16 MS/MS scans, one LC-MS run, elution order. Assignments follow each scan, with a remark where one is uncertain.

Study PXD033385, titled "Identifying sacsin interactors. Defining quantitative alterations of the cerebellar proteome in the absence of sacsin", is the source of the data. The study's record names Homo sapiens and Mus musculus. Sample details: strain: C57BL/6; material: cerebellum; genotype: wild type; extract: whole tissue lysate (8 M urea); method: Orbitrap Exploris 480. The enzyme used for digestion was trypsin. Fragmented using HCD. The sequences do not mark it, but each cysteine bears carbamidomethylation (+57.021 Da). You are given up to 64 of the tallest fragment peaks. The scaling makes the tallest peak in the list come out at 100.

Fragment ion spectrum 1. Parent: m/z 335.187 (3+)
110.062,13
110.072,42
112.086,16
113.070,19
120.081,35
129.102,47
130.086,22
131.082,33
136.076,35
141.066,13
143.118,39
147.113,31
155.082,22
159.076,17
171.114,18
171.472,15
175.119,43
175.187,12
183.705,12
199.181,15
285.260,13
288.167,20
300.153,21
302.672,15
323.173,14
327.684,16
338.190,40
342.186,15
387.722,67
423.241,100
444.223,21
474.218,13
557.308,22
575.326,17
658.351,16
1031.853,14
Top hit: GTAVAICRR
Certainty: highly likely
Neutral mass: 1002.539 Da
Order not fixed by the main ion series: G1-T2, I6-R8
Explained peaks: 175.119: y1; 302.672: y4^2; 338.190: y5^2; 387.722: y6^2; 423.241: y7^2; 159.076: b2; 658.351: y5-17; 141.066: b2-18; 131.082: a2; 112.086: imm. R-17

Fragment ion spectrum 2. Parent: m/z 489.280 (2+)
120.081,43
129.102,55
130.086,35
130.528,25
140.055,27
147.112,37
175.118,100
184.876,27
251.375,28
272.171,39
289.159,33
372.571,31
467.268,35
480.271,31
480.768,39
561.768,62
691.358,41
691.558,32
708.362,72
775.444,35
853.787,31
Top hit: not identified
Neutral mass: 976.545 Da

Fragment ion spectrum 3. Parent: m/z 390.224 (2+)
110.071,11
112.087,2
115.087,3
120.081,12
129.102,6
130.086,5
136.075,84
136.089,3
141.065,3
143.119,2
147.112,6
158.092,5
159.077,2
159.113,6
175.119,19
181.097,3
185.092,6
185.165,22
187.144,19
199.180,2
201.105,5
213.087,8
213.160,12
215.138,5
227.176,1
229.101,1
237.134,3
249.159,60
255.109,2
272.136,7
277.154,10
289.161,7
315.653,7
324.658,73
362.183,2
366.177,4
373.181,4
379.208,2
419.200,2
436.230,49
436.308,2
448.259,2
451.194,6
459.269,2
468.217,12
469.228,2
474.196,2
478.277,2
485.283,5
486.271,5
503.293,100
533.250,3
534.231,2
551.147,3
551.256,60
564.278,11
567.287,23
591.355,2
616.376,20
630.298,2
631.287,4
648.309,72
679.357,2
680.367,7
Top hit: no confident match
Neutral mass: 778.433 Da

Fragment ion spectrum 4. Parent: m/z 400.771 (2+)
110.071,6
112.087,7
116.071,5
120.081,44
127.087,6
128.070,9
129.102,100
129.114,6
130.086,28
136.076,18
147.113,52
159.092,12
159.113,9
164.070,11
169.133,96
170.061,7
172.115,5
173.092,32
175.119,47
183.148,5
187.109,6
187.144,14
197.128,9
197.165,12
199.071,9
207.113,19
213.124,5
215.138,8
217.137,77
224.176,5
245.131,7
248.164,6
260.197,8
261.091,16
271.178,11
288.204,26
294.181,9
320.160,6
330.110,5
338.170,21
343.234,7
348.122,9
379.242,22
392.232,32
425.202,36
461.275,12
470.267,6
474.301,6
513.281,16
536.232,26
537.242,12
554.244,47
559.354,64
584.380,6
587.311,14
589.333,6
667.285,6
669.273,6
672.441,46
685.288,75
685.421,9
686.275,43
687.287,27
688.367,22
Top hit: unidentified
Neutral mass: 799.527 Da

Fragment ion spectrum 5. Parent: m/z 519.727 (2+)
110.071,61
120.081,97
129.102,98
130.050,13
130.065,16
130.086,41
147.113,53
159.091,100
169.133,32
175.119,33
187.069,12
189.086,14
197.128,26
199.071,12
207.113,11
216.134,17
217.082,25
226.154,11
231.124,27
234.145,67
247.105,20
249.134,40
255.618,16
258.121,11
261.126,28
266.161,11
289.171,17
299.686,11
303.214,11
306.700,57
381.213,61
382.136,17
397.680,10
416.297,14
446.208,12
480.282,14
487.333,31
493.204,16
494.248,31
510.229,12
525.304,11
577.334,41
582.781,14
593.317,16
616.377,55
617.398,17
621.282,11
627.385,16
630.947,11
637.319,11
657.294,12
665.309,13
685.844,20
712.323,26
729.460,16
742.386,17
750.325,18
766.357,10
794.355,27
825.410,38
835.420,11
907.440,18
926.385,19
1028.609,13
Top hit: no reliable match
Neutral mass: 1037.439 Da
A peptide near this m/z would explain some peaks: KHEDESEAWLHRQNEEPVFSK/5 at m/z 519.85, with 147.113: y1; 234.145: y2; 266.161: b2; 381.213: y3; 480.282: y4; 510.229: b4; 577.334: y5; 835.420: y7; 926.385: b8

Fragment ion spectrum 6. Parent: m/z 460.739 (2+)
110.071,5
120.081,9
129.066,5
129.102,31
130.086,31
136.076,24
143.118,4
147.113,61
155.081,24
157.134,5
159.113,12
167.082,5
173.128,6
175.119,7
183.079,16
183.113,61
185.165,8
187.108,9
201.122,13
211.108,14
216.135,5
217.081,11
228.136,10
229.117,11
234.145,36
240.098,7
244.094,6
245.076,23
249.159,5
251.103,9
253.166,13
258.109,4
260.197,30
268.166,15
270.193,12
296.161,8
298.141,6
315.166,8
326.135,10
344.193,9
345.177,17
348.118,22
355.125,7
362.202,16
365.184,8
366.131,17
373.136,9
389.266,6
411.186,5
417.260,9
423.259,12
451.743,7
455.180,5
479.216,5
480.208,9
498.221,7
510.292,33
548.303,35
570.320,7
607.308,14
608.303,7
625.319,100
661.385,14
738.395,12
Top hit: no reliable match
Neutral mass: 919.463 Da

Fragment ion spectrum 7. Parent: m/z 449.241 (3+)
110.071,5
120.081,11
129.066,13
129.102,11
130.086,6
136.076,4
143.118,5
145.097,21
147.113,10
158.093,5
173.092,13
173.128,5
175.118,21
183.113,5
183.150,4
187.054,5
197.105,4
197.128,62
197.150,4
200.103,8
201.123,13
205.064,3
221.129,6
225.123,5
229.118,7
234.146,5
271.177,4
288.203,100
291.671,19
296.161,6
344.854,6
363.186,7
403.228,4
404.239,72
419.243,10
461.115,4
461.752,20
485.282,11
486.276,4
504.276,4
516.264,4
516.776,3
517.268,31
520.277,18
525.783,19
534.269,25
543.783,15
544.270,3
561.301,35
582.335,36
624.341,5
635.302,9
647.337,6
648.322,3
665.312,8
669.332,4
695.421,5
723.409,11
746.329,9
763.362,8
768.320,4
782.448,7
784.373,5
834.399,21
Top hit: no peptide assigned
Neutral mass: 1344.701 Da

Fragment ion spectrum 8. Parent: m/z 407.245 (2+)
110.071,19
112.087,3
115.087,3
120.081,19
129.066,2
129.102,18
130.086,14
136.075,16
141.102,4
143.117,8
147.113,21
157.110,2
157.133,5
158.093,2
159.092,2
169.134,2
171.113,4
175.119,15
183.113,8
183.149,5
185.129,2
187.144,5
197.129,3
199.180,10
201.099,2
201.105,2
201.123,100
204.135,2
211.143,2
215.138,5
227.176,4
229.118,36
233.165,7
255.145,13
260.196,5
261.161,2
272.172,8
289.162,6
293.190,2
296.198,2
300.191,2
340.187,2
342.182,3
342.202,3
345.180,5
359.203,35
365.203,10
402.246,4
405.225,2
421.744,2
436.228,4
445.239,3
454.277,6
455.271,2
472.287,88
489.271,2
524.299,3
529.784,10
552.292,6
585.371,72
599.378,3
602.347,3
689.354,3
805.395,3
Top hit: DLILSPR
Certainty: more likely than not
Neutral mass: 812.475 Da
Explained peaks: 175.119: y1; 272.172: y2; 359.203: y3; 472.287: y4; 585.371: y5; 293.190: y5^2; 229.118: b2; 342.202: b3; 157.110: y1-18; 158.093: y1-17; 255.145: y2-17; 454.277: y4-18; 201.123: a2; 199.180: internal LI-28; 227.176: internal LI; 112.087: imm. R-17

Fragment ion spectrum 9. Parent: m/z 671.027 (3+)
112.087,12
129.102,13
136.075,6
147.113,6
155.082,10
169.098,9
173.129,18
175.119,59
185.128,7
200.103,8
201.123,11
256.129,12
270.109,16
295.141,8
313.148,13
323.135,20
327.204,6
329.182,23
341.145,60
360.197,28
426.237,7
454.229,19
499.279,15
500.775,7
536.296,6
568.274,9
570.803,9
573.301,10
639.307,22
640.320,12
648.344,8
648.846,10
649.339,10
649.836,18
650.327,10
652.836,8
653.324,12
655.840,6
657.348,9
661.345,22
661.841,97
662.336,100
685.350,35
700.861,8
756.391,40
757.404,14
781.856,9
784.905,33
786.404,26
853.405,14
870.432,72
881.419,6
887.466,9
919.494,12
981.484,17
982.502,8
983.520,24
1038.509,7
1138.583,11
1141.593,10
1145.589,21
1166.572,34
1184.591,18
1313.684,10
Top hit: SLQLPASPAPEPSTRPAYK picked at isotope +1
Certainty: highly likely
Neutral mass: 2010.059 Da (M+1 peak)
Order not fixed by the main ion series: S1-L2, P5-A6, P8-A9, P10-E11, P12-Y18
Explained peaks: 147.113: y1; 919.494: y8; 1145.589: y10; 573.301: y10^2; 1313.684: y12; 657.348: y12^2; 700.861: y13^2; 784.905: y15^2; 201.123: b2; 329.182: b3; 129.102: y1-18; 648.344: y12-18^2; 173.129: a2; 112.087: imm. R-17; 136.075: imm. Y; 648.846: y12-18^2+i

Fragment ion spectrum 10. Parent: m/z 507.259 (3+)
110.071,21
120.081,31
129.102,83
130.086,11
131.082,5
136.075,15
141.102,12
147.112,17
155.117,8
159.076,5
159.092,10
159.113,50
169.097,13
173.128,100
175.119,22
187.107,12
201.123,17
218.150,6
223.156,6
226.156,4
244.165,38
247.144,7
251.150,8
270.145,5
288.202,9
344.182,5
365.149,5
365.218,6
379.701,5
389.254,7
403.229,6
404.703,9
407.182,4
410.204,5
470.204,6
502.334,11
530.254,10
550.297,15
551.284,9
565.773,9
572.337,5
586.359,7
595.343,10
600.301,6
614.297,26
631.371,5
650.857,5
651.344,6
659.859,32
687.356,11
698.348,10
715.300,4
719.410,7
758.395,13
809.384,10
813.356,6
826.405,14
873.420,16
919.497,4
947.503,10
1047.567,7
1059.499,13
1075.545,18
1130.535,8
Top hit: none found
Neutral mass: 1518.755 Da

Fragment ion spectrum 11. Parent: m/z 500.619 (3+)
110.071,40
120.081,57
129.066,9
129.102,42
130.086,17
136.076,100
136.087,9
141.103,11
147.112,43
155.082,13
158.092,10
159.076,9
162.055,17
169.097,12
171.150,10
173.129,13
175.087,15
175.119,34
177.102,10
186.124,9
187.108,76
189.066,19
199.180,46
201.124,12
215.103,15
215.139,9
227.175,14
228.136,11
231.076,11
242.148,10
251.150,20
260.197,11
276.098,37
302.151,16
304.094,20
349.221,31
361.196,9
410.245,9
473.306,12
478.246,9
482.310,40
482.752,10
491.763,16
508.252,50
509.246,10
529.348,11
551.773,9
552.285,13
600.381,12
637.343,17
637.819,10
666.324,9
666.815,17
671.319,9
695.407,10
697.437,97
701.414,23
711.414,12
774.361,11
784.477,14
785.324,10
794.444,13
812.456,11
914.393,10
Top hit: not identified
Neutral mass: 1498.835 Da

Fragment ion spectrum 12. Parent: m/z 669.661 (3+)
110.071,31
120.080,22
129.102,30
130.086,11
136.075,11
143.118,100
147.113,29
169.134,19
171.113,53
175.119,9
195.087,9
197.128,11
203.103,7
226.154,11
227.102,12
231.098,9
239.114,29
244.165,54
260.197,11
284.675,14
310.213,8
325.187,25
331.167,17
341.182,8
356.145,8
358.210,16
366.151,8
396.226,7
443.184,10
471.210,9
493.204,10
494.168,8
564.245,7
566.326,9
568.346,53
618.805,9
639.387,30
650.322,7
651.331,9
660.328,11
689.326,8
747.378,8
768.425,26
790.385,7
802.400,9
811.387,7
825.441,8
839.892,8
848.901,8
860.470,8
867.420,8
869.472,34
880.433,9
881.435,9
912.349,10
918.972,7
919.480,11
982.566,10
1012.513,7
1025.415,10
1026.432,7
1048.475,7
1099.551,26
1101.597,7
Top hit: not identified
Neutral mass: 2005.961 Da

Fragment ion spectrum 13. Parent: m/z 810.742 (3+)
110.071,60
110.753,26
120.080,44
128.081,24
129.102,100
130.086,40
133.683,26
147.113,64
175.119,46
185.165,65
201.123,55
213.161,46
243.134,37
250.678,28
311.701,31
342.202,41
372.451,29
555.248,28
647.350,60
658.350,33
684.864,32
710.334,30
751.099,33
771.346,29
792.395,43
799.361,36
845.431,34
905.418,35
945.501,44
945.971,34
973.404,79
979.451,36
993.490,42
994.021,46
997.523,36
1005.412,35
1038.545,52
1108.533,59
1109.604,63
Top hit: no reliable match
Neutral mass: 2429.204 Da

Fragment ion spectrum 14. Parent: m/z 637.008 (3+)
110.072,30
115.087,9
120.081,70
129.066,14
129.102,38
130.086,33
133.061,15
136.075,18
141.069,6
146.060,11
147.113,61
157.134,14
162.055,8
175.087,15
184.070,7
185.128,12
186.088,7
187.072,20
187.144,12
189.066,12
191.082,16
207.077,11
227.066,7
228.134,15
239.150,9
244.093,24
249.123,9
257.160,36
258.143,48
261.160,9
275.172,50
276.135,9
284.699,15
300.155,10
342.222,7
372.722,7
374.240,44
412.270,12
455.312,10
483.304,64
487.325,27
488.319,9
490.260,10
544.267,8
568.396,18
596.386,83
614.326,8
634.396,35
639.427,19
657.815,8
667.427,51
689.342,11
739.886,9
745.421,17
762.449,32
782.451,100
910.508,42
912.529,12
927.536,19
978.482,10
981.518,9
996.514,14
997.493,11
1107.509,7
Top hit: not identified
Neutral mass: 1908.002 Da

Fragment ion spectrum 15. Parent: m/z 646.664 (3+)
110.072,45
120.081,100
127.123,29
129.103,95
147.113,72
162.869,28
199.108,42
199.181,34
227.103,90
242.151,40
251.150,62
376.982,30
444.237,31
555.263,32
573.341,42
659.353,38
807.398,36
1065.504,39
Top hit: none found
Neutral mass: 1936.970 Da

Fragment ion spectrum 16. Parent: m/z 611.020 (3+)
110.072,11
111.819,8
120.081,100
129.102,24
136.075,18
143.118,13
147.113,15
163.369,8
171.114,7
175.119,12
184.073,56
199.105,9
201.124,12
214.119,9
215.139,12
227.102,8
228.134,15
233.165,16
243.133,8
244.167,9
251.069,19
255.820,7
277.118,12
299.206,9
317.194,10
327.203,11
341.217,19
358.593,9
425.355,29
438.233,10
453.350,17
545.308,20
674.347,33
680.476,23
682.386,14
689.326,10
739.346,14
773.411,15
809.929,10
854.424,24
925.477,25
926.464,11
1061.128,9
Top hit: unidentified
Neutral mass: 1830.038 Da